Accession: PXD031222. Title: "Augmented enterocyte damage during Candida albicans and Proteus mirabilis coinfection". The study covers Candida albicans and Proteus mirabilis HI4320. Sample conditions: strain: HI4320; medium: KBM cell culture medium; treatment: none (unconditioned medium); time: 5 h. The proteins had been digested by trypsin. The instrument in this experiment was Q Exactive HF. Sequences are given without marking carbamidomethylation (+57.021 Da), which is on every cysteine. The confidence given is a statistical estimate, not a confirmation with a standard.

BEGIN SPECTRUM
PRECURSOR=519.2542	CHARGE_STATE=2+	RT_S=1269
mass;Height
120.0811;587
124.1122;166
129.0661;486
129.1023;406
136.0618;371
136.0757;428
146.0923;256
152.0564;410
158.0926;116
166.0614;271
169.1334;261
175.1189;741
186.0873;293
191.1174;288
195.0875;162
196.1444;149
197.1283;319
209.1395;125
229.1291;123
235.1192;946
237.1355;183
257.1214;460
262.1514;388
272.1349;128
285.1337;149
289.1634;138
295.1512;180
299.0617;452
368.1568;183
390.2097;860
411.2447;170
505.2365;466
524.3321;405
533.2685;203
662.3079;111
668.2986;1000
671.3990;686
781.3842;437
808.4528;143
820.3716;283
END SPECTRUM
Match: AGQIYDTNR
Match confidence: almost certain, 99%
Theoretical neutral mass: 1036.4938 Da
Cleavages seen: 7 of 8
Taxon: Proteus mirabilis
Stretches of unproven order: A1-G2
Labelled peaks: 129.07 [b2], 136.08 [imm. Y], 158.09 [y1-NH3], 175.12 [y1], 186.09 [int(GQ)], 229.13 [a3], 257.12 [b3], 272.13 [y2-NH3], 289.16 [y2], 390.21 [y3], 505.24 [y4], 533.27 [b5], 668.30 [y5], 781.38 [y6]
Apparently also in the isolation window: TEHFIVHR, 2+, precursor 519.78. Ions: 368.16 [b3], 411.24 [y3], 524.33 [y4], 671.40 [y5], 808.45 [y6]